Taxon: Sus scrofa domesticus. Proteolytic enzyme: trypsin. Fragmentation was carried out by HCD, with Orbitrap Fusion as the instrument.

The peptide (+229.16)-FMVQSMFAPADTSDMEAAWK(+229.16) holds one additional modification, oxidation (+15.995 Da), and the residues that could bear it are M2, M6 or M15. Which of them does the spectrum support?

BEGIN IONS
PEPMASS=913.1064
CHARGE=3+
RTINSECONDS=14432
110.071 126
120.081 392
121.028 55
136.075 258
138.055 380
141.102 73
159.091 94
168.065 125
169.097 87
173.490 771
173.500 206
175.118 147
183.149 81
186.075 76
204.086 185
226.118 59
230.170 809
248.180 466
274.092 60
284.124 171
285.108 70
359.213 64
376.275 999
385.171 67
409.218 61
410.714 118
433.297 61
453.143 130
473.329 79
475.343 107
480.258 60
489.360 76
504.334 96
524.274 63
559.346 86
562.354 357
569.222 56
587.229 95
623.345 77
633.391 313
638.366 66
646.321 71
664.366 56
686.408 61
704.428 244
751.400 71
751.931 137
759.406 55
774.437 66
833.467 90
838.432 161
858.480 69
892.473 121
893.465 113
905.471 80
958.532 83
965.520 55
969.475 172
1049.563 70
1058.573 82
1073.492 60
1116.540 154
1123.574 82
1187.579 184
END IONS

Answer: M2 ((+229.16)-FM(+15.99)VQSMFAPADTSDMEAAWK(+229.16)). b3 at 623.345, b4 at 751.400 and b5 at 838.432: consistent with M2, not with M6. A fit to b5 at 838.432, b6 at 969.475 and b8 at 1187.579 is obtained with M2 and not with M15.

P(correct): 99%
Ions assigned:
  120.08 imm. F
  159.09 imm. W
  230.17 tag ion
  284.12 internal PAD
  376.28 y1
  385.17 internal PADT
  524.27 b2
  559.35 b3-64
  562.35 y2
  587.23 internal PADTSD
  623.35 b3
  633.39 y3
  704.43 y4
  751.40 b4
  774.44 b5-64
  833.47 y5
  838.43 b5
  905.47 b6-64
  969.48 b6
  1116.54 b7
  1123.57 b8-64
  1187.58 b8